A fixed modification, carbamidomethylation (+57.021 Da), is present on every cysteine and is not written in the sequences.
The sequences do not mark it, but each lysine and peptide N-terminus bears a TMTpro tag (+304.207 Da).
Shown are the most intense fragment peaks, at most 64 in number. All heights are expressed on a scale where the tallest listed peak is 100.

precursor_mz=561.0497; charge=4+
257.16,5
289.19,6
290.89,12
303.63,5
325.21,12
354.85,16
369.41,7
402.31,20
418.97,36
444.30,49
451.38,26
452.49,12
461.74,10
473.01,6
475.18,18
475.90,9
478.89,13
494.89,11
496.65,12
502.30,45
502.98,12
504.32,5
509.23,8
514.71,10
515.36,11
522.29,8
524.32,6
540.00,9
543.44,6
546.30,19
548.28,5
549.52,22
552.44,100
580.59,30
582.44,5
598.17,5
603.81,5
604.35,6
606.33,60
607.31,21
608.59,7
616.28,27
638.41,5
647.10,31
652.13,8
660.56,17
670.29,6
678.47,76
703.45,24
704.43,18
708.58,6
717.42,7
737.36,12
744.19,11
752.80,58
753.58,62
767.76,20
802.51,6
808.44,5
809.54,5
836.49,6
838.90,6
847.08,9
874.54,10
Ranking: {"FQQQLEQLNAMGFLNR": "high"}
Chemical formula: C93[13C]7H158N26[15N]2O28S | Error: +0.0 ppm | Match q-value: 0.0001 | From protein: Ubiquilin-2 (Ubqln2, Q9QZM0) | Observed mass: 2240.170 Da | Order not fixed by the main ion series: F1-Q2, Q7-L8, N15-R16
Peak identities:
| m/z | ion |
|---|---|
| 552.44 | a2 |
| 606.33 | y5 |
| 752.80 | b10 2+ |
| 418.97 | b4 2+ |
| 647.10 | y11 2+ |
| 580.59 | b2 |
| 703.45 | y12 2+ |
| 549.52 | y4 |
| 607.31 | y5 M+1 |
| 767.76 | y13 2+ |
| 402.31 | y3 |
| 660.56 | b8 2+ |
| 737.36 | y6 |
| 744.19 | b10-H2O 2+ |
| 461.74 | y8 2+ |
| 847.08 | b12 2+ |
| 369.41 | y6 2+ |
| 836.49 | b4 |
| 289.19 | y2 |
| 582.44 | y10 2+ |
| 808.44 | y7 |

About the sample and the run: The biological material was derived from Mus musculus. Digested with trypsin. Spectra were acquired by CID fragmentation; the instrument was Orbitrap Eclipse. Low-resolution MS/MS; allow 0.5 m/z on fragment masses.